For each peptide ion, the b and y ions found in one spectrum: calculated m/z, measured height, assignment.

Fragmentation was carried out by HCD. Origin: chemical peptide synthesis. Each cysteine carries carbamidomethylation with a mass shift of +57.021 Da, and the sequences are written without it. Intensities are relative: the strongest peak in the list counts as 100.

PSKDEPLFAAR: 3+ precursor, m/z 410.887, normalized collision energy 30
m/z 157.097 (3) b3 2+
m/z 175.119 (15) y1
m/z 185.092 (3) b2
m/z 214.611 (1) b4 2+
m/z 232.634 (4) y4 2+
m/z 246.156 (9) y2
m/z 279.132 (2) b5 2+
m/z 313.187 (2) b3
m/z 317.193 (37) y3
m/z 327.658 (21) b6 2+
m/z 337.703 (3) y6 2+
m/z 384.200 (4) b7 2+
m/z 428.214 (7) b4
m/z 464.262 (100) y4
m/z 523.785 (1) y9 2+
m/z 557.257 (16) b5
m/z 567.301 (2) y10 2+
m/z 577.346 (18) y5
m/z 654.309 (3) b6
m/z 674.398 (10) y6
m/z 767.393 (4) b7
m/z 803.441 (2) y7
m/z 918.468 (4) y8

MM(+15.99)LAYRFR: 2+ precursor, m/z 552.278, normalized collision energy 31
m/z 175.119 (100) y1
m/z 279.083 (76) b2
m/z 322.187 (14) y2
m/z 356.698 (14) y5 2+
m/z 392.167 (17) b3
m/z 413.240 (71) y6 2+
m/z 486.758 (36) y7 2+
m/z 641.352 (19) y4
m/z 712.389 (54) y5
m/z 825.473 (59) y6

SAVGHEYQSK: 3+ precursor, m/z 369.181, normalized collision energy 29
m/z 147.113 (16) y1
m/z 159.076 (34) b2
m/z 226.616 (1) b5 2+
m/z 234.145 (28) y2
m/z 258.145 (1) b3
m/z 362.203 (6) y3
m/z 396.188 (91) y6 2+
m/z 424.698 (100) y7 2+
m/z 452.225 (1) b5
m/z 474.233 (57) y8 2+
m/z 509.751 (16) y9 2+
m/z 525.267 (26) y4
m/z 654.309 (47) y5
m/z 791.368 (7) y6
m/z 848.390 (25) y7
m/z 872.390 (1) b8

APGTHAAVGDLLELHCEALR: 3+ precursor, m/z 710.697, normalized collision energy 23
m/z 169.097 (3) b2
m/z 175.119 (11) y1
m/z 327.166 (4) b4
m/z 393.190 (14) y6 2+
m/z 449.732 (18) y7 2+
m/z 464.225 (10) b5
m/z 488.283 (3) y4
m/z 495.754 (10) b11 2+
m/z 535.262 (9) b6
m/z 552.296 (10) b12 2+
m/z 606.299 (4) b7
m/z 616.817 (15) b13 2+
m/z 627.337 (28) y10 2+
m/z 648.313 (26) y5
m/z 705.368 (100) b8
m/z 713.361 (13) y12 2+
m/z 741.889 (17) b15 2+
m/z 785.372 (30) y6
m/z 798.414 (36) y14 2+
m/z 833.933 (28) y15 2+
m/z 877.416 (18) b10
m/z 886.425 (5) b17 2+
m/z 898.456 (10) y7
m/z 902.462 (23) y16 2+
m/z 952.986 (10) y17 2+
m/z 978.486 (10) b19 2+
m/z 981.497 (15) y18 2+
m/z 1027.499 (14) y8
m/z 1232.627 (10) b13

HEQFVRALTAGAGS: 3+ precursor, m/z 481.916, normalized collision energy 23
m/z 106.050 (35) y1
m/z 163.071 (28) y2
m/z 234.108 (2) y3
m/z 267.109 (7) b2
m/z 291.130 (2) y4
m/z 362.167 (1) y5
m/z 395.167 (1) b3
m/z 399.206 (1) b6 2+
m/z 491.267 (5) b8 2+
m/z 541.791 (8) b9 2+
m/z 577.309 (15) b10 2+
m/z 605.820 (79) b11 2+
m/z 641.339 (100) b12 2+
m/z 669.849 (70) b13 2+